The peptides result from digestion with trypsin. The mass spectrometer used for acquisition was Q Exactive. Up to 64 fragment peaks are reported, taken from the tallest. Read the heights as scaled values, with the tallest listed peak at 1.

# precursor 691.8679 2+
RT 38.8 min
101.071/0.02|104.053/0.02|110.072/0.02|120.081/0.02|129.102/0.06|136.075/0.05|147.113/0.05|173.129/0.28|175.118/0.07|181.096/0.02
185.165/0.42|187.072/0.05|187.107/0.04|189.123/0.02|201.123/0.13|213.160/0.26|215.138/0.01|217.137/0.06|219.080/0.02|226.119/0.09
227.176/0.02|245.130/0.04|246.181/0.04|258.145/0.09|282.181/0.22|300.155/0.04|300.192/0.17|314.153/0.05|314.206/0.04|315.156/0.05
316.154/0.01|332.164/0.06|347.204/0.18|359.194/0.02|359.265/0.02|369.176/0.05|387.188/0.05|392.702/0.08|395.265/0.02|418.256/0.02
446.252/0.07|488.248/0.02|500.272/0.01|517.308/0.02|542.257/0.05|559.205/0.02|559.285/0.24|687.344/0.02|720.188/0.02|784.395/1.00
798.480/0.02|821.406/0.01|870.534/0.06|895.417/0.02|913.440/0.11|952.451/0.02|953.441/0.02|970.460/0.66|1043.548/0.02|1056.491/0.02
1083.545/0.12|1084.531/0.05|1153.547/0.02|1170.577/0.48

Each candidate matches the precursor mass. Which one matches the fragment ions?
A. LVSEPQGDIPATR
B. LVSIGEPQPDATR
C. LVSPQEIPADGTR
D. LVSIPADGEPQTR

B - LVSIGEPQPDATR. Match counts for b and y ions: 6 for A, 12 for B, 5 for C and 7 for D.

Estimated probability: 99%
Peaks accounted for: 101.071 [imm. Q], 173.129 [int SI-CO], 175.118 [y_1], 185.165 [a_2], 187.072 [int GE], 187.107 [int VS], 201.123 [int SI], 213.160 [b_2], 226.119 [int PQ], 258.145 [int SIG], 282.181 [b_3-H2O], 300.155 [int IGE], 300.192 [b_3], 347.204 [y_3], 387.188 [int SIGE], 392.702 [y_7++], 395.265 [b_4-H2O], 542.257 [y_5-NH3], 559.285 [y_5], 687.344 [y_6], 784.395 [y_7], 913.440 [y_8], 952.451 [y_9-H2O], 953.441 [y_9-NH3], 970.460 [y_9], 1083.545 [y_10], 1153.547 [y_11-NH3], 1170.577 [y_11]